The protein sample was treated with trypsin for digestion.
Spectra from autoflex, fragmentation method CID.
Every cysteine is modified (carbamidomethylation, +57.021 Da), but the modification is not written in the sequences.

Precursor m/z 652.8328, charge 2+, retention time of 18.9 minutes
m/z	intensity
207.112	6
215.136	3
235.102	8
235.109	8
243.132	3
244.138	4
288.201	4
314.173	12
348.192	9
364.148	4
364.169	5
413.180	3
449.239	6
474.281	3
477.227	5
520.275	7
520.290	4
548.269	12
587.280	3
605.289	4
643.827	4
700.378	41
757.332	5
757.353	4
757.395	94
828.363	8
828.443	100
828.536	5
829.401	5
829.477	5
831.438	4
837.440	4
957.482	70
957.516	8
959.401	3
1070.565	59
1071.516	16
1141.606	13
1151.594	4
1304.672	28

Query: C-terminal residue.
That is arginine (R).

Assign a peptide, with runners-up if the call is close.
YALEAGPEWIR (confidence 99%)

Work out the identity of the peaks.
- a2, 207.11
- b2, 235.11
- internal-LE, 243.13
- y2, 288.20
- internal-ALE, 314.17
- b3, 348.19
- internal-PEW, 413.18
- a4, 449.24
- y3, 474.28
- b4, 477.23
- a5, 520.28
- b5, 548.27
- b6-H2O, 587.28
- b6, 605.29
- precursor-H2O²⁺, 643.83
- y5, 700.38
- y6, 757.40
- y7, 828.44
- y8, 957.48
- y9, 1070.57
- y10, 1141.61

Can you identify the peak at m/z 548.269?
m/z 548.269, ion b5, the first 5 residues (YALEA), charge 1+.